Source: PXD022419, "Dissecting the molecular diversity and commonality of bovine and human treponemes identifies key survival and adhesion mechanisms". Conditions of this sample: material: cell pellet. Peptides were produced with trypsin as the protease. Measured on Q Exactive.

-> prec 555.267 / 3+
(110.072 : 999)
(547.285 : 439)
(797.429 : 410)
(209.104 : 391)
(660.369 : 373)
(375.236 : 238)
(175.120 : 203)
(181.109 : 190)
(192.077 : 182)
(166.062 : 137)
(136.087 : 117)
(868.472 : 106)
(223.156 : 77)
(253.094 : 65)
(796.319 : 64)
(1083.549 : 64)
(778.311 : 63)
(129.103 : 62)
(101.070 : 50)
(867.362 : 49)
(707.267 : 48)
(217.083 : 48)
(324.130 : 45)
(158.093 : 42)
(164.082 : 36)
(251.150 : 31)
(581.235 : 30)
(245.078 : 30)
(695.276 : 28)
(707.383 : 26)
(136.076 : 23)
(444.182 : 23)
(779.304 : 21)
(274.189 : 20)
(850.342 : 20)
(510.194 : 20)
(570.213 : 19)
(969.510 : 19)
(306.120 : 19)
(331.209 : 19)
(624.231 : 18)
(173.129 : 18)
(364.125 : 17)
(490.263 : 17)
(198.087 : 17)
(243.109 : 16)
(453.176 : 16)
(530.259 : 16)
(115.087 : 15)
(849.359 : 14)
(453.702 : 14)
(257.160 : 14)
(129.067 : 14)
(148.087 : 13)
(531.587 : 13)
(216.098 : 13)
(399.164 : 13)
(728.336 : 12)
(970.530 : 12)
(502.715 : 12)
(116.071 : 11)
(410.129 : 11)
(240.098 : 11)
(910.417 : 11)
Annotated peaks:
175.12 y1 +R
274.19 y2 +V
375.24 y3 +T
490.26 y4 +D
547.29 y5 +G
660.37 y6 +I
797.43 y7 +H
868.47 y8 +A
969.51 y9 +T
1083.55 y10 +N
728.34 y13++ +DEQ
531.59 y14+++ +H
209.10 b2 +AH
324.13 b3 +D
453.18 b4 +E
581.24 b5 +Q
695.28 b6 +N
796.32 b7 +T
867.36 b8 +A
502.72 b9++ +H
158.09 y1-NH3
257.16 y2-NH3
530.26 y5-NH3
306.12 b3-H2O
778.31 b7-H2O
779.30 b7-NH3
849.36 b8-H2O
850.34 b8-NH3
181.11 a2
198.09 int NT-H2O
216.10 int NT
217.08 int DT
223.16 int HI-CO
243.11 int QN
245.08 int DE
251.15 int HI
253.09 int HD
510.19 int HDEQ
101.07 imm. Q
110.07 imm. H
Peptide: AHDEQNTAHIGDTVR
Posterior probability: 99%
PTMs: none
Formula: C67H106N24O26
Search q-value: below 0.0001
From protein: Small ribosomal subunit protein uS17 (rpsQ, A0AA87TFT2)
Location: 53-67
Neutral mass: 1662.779 Da
Residues whose order the peaks leave open: none